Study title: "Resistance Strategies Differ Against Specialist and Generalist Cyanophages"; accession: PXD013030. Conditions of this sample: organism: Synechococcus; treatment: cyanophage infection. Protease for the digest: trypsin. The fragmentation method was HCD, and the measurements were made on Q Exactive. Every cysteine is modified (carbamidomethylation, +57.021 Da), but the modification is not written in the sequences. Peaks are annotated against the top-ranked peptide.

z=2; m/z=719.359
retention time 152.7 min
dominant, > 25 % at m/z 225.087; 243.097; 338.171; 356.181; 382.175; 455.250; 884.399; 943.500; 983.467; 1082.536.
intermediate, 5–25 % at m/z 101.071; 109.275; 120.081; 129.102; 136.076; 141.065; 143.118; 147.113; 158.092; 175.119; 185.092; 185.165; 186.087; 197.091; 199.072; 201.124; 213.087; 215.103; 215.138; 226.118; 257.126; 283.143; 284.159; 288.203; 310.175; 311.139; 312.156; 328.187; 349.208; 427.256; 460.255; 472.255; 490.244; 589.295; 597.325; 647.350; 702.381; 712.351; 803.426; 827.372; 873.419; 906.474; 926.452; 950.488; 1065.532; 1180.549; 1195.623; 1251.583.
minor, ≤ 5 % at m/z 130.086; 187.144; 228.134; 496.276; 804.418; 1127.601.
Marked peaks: 147.113 -> y1+ | 349.208 -> y3+ | 496.276 -> y4+ | 597.325 -> y5+ | 712.351 -> y6+ | 827.372 -> y7+ | 884.399 -> y8+ | 983.467 -> y9+ | 1082.536 -> y10+ | 1195.623 -> y11+ | 243.097 -> b2+ | 356.181 -> b3+ | 455.250 -> b4+ | 129.102 -> y1-H2O+ | 130.086 -> y1-NH3+ | 225.087 -> b2-H2O+ | 338.171 -> b3-H2O+ | 215.103 -> a2+ | 328.187 -> a3+ | 427.256 -> a4+ | 187.144 -> internal TL-CO | 215.138 -> internal TL | 120.081 -> imm(F)
Proposed peptides:
- [Delta:H(2)C(2)]-DTLVVGDDTFTTK - 85%
Intensity explained: 60%
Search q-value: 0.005
Precursor neutral mass: 1436.703 Da
Order not fixed by the main ion series: D1-T2